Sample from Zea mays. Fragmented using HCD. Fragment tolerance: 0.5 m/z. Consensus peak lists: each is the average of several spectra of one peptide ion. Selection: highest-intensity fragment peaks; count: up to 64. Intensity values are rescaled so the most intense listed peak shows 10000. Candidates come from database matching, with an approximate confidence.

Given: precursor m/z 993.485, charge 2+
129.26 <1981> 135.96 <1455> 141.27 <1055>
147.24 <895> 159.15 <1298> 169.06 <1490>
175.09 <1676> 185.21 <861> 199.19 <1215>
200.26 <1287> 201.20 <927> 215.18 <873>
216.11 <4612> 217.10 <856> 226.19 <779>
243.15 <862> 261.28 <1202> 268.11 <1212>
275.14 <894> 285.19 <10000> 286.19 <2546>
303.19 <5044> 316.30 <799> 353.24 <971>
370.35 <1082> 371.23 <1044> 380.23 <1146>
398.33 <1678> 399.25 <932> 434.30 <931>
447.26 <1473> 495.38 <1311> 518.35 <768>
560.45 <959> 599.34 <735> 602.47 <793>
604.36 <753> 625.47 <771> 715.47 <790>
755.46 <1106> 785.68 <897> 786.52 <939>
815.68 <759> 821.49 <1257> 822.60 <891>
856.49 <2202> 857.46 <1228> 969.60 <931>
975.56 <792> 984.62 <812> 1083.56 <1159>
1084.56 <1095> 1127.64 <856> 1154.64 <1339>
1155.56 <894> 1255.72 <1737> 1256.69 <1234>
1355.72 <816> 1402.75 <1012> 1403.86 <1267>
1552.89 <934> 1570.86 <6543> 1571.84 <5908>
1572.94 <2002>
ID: TNSIPAFTANLTMESFNK, probability 99%
Formula: C87H136N22O29S
Monoisotopic mass: 1984.9564 Da
Share of listed intensity explained: 58%
Cleavages seen: 12 of 17
Fragment annotation:
129.26 <1981>(y1-H2O) 135.96 <1455>(none) 141.27 <1055>(none)
147.24 <895>(y1) 159.15 <1298>(none) 169.06 <1490>(none)
175.09 <1676>(none) 185.21 <861>(none) 199.19 <1215>(b2-NH3)
200.26 <1287>(none) 201.20 <927>(none) 215.18 <873>(none)
216.11 <4612>(b2) 217.10 <856>(none) 226.19 <779>(none)
243.15 <862>(y2-H2O) 261.28 <1202>(y2) 268.11 <1212>(none)
275.14 <894>(a3) 285.19 <10000>(b3-H2O) 286.19 <2546>(none)
303.19 <5044>(b3) 316.30 <799>(none) 353.24 <971>(none)
370.35 <1082>(none) 371.23 <1044>(none) 380.23 <1146>(none)
398.33 <1678>(b4-H2O) 399.25 <932>(none) 434.30 <931>(none)
447.26 <1473>(none) 495.38 <1311>(y4 or b5-H2O) 518.35 <768>(none)
560.45 <959>(none) 599.34 <735>(none) 602.47 <793>(none)
604.36 <753>(none) 625.47 <771>(none) 715.47 <790>(none)
755.46 <1106>(y6) 785.68 <897>(none) 786.52 <939>(none)
815.68 <759>(b8-NH3) 821.49 <1257>(none) 822.60 <891>(none)
856.49 <2202>(y7) 857.46 <1228>(y7 isotope) 969.60 <931>(y8)
975.56 <792>(none) 984.62 <812>(p-H2O 2+) 1083.56 <1159>(y9)
1084.56 <1095>(none) 1127.64 <856>(none) 1154.64 <1339>(y10)
1155.56 <894>(y10 isotope) 1255.72 <1737>(y11) 1256.69 <1234>(y11 isotope)
1355.72 <816>(none) 1402.75 <1012>(y12) 1403.86 <1267>(none)
1552.89 <934>(y14-H2O) 1570.86 <6543>(y14) 1571.84 <5908>(y14 isotope)
1572.94 <2002>(none)